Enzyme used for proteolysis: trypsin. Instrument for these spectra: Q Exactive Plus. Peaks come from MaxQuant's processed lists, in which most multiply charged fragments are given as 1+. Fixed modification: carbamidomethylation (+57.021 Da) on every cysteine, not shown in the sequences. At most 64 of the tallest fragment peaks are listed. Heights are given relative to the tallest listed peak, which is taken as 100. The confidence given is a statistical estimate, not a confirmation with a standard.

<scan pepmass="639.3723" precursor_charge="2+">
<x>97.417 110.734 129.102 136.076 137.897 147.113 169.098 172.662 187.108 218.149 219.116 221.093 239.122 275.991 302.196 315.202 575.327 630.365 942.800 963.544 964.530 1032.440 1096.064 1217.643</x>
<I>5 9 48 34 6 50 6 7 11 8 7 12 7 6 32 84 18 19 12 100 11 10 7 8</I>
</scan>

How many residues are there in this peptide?
11 residues in total.

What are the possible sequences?
YGVVRPYKPAK (firm, 99%)

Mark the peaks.
y1 = 147.113, y2 = 218.149, y3 = 315.202, b2 = 221.093, b5 = 575.327, b8 = 963.544, y1-H2O = 129.102, prec-H2O^2 = 630.365, PA internal = 169.098, Imm-Y = 136.076